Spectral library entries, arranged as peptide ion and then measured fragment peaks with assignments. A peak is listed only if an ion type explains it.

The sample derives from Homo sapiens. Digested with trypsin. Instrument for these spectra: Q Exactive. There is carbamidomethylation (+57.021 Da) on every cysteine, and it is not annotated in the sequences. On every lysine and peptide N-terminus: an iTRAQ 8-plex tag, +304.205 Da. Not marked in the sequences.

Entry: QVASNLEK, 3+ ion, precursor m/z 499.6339
102.055	63	immonium E
305.209	294	whole tag
433.268	610	b1
451.315	999	y1
504.343	70	a2
532.336	347	b2
562.347	174	y2-18
580.359	289	y2
603.373	126	b3
672.395	64	b4-18
787.427	59	b5-17
804.449	128	b5
Probability: 99%

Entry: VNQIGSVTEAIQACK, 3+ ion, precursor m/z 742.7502
101.072	154	immonium Q
102.055	134	immonium E
133.043	144	immonium C(cam)
302.134	137	internal-TEA
305.209	509	whole tag
404.278	601	b1
451.315	999	y1
518.321	215	b2
611.346	422	y2
646.380	628	b3
682.381	507	y3
759.463	448	b4
793.416	233	y4-17
810.442	234	y4
816.487	212	b5
885.508	331	b6-18
903.518	259	b6
1002.583	156	b7
Probability: 99%

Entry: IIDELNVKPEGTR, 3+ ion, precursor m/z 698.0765
102.055	62	immonium E
158.092	62	y1-17
175.119	280	y1
227.103	72	internal-PE
229.118	99	internal-ID
245.076	123	internal-DE
333.188	411	y3
358.161	57	internal-IDE
390.298	119	a1
418.294	707	b1
496.295	91	y6(2+)
531.378	180	b2
542.258	101	y5-17
559.283	999	y5
602.849	91	y8(2+)
646.406	460	b3
659.389	88	y9(2+)
723.915	96	y10(2+)
767.472	61	b8(2+)
775.448	213	b4
781.428	56	y11(2+)
837.973	66	y12(2+)
888.526	70	b5
974.558	60	y6-17
991.588	161	y6
1002.578	176	b6
1101.637	76	b7
1204.678	83	y8
Probability: 99%

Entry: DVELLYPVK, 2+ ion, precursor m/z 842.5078
136.076	208	immonium Y
169.134	86	internal-PV-28
197.128	48	internal-PV
305.209	192	whole tag
420.237	999	b1
451.316	616	y1
491.310	90	a2
519.305	244	b2
550.383	46	y2
620.354	84	a3
647.437	503	y3
648.347	694	b3
733.437	120	a4
761.432	615	b4
810.499	132	y4
846.526	74	a5
874.516	457	b5
1009.586	54	a6
1037.580	184	b6
Probability: 99%